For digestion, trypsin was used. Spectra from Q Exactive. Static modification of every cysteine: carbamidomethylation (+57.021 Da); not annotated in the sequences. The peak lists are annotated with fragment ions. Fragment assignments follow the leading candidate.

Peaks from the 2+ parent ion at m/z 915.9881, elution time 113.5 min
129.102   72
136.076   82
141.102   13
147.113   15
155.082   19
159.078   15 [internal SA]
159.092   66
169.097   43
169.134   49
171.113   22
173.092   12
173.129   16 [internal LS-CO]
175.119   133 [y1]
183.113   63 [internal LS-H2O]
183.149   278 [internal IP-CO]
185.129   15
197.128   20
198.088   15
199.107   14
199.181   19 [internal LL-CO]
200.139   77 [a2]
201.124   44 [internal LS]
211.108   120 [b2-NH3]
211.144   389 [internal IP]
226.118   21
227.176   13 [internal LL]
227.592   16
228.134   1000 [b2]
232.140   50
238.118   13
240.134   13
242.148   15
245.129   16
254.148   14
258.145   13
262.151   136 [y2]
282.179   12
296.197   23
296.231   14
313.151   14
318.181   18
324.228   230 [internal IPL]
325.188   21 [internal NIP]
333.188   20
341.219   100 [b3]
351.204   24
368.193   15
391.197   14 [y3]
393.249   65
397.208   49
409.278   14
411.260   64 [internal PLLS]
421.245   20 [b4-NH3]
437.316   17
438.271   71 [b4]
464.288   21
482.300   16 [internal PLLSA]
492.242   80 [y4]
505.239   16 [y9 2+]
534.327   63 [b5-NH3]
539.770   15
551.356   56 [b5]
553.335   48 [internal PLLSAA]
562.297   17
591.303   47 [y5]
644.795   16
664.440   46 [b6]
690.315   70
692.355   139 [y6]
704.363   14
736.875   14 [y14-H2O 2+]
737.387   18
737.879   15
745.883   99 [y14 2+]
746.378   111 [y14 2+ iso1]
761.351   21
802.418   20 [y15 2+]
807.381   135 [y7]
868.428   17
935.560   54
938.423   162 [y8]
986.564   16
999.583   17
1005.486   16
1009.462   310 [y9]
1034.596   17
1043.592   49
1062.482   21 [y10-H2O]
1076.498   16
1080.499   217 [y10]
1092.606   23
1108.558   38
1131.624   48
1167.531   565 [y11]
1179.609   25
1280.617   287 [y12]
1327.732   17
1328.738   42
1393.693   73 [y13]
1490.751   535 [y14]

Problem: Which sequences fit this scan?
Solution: LNIPLLSAAMDTVTESR
P(correct): 99%

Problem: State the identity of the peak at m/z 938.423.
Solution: m/z 938.423 is labelled y8, which refers to the last 8 residues (MDTVTESR), charge 1+.

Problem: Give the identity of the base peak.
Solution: For m/z 228.134, the assignment is b2: the first 2 residues (LN), charge 1+.

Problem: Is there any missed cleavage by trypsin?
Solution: It has none.